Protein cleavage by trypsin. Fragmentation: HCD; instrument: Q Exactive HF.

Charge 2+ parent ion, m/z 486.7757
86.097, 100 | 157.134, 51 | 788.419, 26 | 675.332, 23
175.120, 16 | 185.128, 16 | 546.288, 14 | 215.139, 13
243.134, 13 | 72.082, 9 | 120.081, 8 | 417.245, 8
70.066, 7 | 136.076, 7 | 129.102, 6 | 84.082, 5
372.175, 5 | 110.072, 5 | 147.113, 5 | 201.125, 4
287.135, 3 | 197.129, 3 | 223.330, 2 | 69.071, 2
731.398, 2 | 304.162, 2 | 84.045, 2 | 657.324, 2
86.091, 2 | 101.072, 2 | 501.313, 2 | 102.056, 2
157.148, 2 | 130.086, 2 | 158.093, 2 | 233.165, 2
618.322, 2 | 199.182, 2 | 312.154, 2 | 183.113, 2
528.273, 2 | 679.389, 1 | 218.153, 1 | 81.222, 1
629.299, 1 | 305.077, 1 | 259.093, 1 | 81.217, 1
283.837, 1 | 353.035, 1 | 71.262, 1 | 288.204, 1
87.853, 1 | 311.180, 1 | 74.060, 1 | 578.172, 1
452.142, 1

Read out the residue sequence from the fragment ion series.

Neutral precursor mass: 971.537 Da, from m/z 486.7757 at charge 2+.

The y ions, taken from the C-terminus, build up from water plus a proton (19.018):
y1 175.120: +156.102 = R
y2 304.162: +129.042 = E
y3 417.245: +113.083 = L/I
y4 546.288: +129.043 = E
y5 675.332: +129.044 = E
y6 788.419: +113.087 = L/I
Step from the final y ion to the whole peptide (MH+): 184.13 = a gap that could be A + L/I

These steps get as far as <184.13>LEELER, leaving the gaps open. Read L as L or I.

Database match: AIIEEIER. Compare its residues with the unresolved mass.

AI weighs 184.121, for the gap of 184.13.
Calculated mass 971.529 Da; observed 971.537 Da.

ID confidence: firm, 99%
Marked peaks: 84.045 -> imm. E-H2O, 86.097 -> imm. L/I, 102.056 -> imm. E, 157.134 -> a2+, 158.093 -> y1-NH3+, 175.120 -> y1+, 185.128 -> b2+, 215.139 -> internal-IE-CO, 243.134 -> internal-IE, 259.093 -> internal-EE, 287.135 -> y2-NH3+, 304.162 -> y2+, 372.175 -> internal-IEE, 417.245 -> y3+, 528.273 -> y4-H2O+, 546.288 -> y4+, 657.324 -> y5-H2O+, 675.332 -> y5+, 788.419 -> y6+